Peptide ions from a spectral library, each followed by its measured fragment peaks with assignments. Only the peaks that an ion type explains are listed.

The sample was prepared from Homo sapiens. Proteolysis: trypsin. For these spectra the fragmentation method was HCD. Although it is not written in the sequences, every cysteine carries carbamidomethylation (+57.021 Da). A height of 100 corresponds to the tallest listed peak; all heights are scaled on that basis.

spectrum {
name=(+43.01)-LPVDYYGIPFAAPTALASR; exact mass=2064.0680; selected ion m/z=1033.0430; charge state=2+
m/z | I | Annotation
:--- | :--- | :---
1101.606 | 100 | y11+
695.303 | 23 | int. PVDYYG
1271.711 | 14 | y13+
312.155 | 12 | int. PVD
475.219 | 9 | int. PVDY
715.411 | 8 | y7+
786.448 | 7 | y8+
468.245 | 6 | b4+
1434.773 | 6 | y14+
638.281 | 6 | int. PVDYY
631.308 | 5 | b5+
851.393 | 3 | b7+
499.182 | 3 | int. DYYG
1214.691 | 3 | y12+
857.489 | 3 | y9+
254.149 | 2 | b2+
169.134 | 2 | int. PV-CO
1712.867 | 2 | y16+
954.998 | 2 | y18++
794.371 | 2 | b6+
1597.846 | 2 | y15+
1004.556 | 2 | y10+
262.151 | 1 | y2+
197.129 | 1 | int. PV
333.189 | 1 | y3+
}
Confidence in the match: 0.99